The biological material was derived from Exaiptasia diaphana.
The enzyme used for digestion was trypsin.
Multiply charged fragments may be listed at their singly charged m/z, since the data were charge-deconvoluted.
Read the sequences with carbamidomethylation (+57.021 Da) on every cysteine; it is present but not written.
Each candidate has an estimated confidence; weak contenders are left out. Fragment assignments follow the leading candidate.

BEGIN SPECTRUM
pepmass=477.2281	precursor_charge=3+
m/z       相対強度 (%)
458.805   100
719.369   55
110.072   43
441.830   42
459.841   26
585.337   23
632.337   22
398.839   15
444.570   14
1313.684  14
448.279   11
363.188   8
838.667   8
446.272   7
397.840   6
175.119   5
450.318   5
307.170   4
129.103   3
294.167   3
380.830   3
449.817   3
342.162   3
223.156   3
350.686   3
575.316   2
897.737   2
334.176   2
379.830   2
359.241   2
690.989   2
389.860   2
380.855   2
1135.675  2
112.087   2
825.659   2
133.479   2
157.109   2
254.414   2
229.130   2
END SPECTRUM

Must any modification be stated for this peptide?
Yes. Modification list: phosphorylation on S3.

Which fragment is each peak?
175.119 [y1 +R], 359.241 [y3 +LA], 446.272 [y4 +S], 575.316 [y5 +E], 632.337 [y6 +G], 719.369 [y7 +S], 294.167 [b2 +RH], 157.109 [y1-H2O], 229.130 [y2-NH3], 363.188 [b3-H3PO4], 307.170 [b5-H3PO4²⁺], 350.686 [b6-H3PO4²⁺], 444.570 [prec-H3PO4³⁺], 110.072 [immonium H], 112.087 [immonium R-NH3]

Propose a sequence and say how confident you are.
RHS[Phospho]LHSGESLAR
Probability correct: 0.99
Alternative assignments: -

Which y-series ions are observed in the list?
y1, y3, y4, y5, y6 and y7.

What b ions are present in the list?
b2.

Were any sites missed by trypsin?
1 found, after R1.

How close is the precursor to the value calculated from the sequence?
The theoretical value, m/z 477.2281, yields a relative error of +0.1 ppm.